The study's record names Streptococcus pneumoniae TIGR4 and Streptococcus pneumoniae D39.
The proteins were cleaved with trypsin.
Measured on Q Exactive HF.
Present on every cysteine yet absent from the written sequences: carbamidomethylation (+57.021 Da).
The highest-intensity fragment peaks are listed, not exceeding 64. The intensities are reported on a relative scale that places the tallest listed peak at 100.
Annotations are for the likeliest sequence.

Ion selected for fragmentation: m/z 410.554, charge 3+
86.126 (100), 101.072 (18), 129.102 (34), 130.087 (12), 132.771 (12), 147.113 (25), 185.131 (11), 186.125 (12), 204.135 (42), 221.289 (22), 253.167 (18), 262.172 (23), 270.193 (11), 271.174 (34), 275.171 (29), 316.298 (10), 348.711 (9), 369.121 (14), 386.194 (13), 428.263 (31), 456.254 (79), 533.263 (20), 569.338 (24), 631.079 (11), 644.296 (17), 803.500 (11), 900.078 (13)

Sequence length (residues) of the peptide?
Residue count: 11.

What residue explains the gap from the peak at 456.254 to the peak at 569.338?
The distance between the peaks is 113.084, which fits the residue mass of leucine or isoleucine (L/I), 113.084.

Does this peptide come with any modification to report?
No.

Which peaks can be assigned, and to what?
147.113 -> y1+ +K; 204.135 -> y2+ +G; 275.171 -> y3+ +A; 533.263 -> y5+ +EE; 270.193 -> b2+ +LR; 456.254 -> b4+ +GE; 569.338 -> b5+ +L; 129.102 -> y1-H2O+; 130.087 -> y1-NH3+; 186.125 -> y2-H2O+; 644.296 -> y6-NH3+; 253.167 -> b2-NH3+; 428.263 -> a4+; 101.072 -> imm(Q)

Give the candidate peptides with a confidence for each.
* LRGELQEEAGK (confidence 0.99)

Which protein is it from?
Dipeptidase PepV (pepV, A0A0H2ZMN4, Streptococcus pneumoniae), residues 248 to 258.

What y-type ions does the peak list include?
y1, y2, y3 and y5.

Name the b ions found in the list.
b2, b4 and b5.

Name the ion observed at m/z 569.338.
The peak at m/z 569.338 comes from b5+, that is, the first 5 residues (LRGEL), charge 1+.